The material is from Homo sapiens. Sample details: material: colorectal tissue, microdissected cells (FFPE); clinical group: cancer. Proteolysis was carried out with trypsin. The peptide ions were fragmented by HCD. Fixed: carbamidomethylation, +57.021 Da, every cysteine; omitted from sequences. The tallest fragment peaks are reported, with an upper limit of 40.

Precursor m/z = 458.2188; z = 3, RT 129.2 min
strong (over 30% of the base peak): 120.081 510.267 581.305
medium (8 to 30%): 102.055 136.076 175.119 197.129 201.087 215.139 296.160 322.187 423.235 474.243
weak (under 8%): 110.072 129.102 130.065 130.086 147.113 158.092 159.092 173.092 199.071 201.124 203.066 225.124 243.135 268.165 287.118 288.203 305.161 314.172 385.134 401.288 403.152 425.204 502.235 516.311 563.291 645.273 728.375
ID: ELAESDFASTFR - 0.99
Formula: C60H89N15O22
Explained intensity: 75%
Bonds covered: 8 of 11
Species: Homo sapiens
Matched peaks:
m/z 120.081: imm. F
m/z 510.267: y4
m/z 581.305: y5
m/z 201.087: AE internal
m/z 175.119: y1
m/z 215.139: a2
m/z 423.235: y3
m/z 322.187: y2
m/z 102.055: a1
m/z 296.160: b3-H2O
m/z 425.204: b4-H2O
m/z 243.135: b2
m/z 173.092: AE-CO internal
m/z 645.273: b6
m/z 305.161: y2-NH3
m/z 728.375: y6
m/z 563.291: y5-H2O
m/z 225.124: b2-H2O
m/z 203.066: SD internal
m/z 158.092: y1-NH3
m/z 314.172: b3